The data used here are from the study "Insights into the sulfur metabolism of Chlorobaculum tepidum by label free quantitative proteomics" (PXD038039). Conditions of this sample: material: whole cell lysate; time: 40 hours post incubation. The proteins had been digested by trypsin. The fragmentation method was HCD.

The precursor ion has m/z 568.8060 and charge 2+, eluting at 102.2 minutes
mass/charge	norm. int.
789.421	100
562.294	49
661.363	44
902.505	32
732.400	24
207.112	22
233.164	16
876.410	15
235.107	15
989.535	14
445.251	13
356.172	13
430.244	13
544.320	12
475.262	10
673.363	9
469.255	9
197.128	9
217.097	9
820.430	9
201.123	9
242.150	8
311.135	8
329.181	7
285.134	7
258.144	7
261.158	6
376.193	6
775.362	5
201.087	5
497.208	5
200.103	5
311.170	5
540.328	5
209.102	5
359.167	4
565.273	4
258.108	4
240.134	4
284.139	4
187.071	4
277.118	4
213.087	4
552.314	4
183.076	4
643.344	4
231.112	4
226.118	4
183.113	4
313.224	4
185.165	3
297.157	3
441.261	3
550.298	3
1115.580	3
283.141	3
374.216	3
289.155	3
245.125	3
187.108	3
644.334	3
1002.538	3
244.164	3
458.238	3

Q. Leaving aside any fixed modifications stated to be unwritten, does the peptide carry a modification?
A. None.

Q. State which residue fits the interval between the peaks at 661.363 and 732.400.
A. With a residue mass of 71.037, alanine (A) matches the gap of 71.037.

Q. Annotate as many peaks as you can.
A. 376.193 = y3, 475.262 = y4, 562.294 = y5, 661.363 = y6, 732.400 = y7, 789.421 = y8, 902.505 = y9, 989.535 = y10, 235.107 = b2, 245.125 = y2-NH3, 359.167 = y3-NH3, 217.097 = b2-H2O, 458.238 = b5-H2O, 644.334 = b7-H2O, 207.112 = a2, 183.113 = internal SL-H2O, 187.108 = internal VS, 201.123 = internal SL, 240.134 = internal SLG-H2O, 242.150 = internal LGA, 258.144 = internal SLG, 329.181 = internal SLGA

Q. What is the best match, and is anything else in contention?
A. FSLGAVSVNSR
How sure: 99%
Not ruled out: n/a

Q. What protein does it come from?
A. Uncharacterized protein (CT1940, Q8KB51), residues 79 to 89.

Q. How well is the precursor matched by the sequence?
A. The theoretical m/z is 568.8066, which gives an error of -1.0 ppm.

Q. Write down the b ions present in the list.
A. b2.

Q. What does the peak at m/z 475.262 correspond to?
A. The peak at m/z 475.262 is assigned to y4, which represents the last 4 residues (VNSR), charge 1+.